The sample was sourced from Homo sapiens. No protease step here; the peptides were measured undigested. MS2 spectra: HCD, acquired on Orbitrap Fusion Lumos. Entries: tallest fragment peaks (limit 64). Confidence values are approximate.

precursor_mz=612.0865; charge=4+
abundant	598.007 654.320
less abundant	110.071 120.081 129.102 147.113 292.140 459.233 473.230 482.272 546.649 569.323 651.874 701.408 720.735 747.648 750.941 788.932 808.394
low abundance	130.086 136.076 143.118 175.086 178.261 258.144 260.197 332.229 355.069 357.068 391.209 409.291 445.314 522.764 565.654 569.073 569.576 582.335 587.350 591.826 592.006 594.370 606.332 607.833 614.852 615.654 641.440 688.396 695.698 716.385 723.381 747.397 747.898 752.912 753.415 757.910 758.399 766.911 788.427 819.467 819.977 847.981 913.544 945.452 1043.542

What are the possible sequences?
- GDLPRDPGHVVEQLSRSLQTLK | 99%

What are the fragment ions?
- Imm-H, 110.071
- y(1)-H2O, 129.102
- y(1)-NH3, 130.086
- y(1), 147.113
- a(3), 258.144
- y(2), 260.197
- int. PGH, 292.140
- int. PGHV, 391.209
- b(9) 2+, 473.230
- int. DLPR, 482.272
- b(10) 2+, 522.764
- y(14) 3+, 546.649
- y(15) 3+, 565.654
- y(20) 4+, 569.073
- y(20) 4+ iso1, 569.323
- y(20) 4+ iso2, 569.576
- y(10) 2+, 587.350
- y(16) 3+, 598.007
- prec-NH3 4+, 607.833
- y(11) 2+, 651.874
- b(6), 654.320
- b(19) 3+, 695.698
- y(12) 2+, 701.408
- y(19) 3+, 720.735
- y(13) 2+, 750.941
- b(8), 808.394
- y(14) 2+, 819.467
- y(15) 2+, 847.981
- b(9), 945.452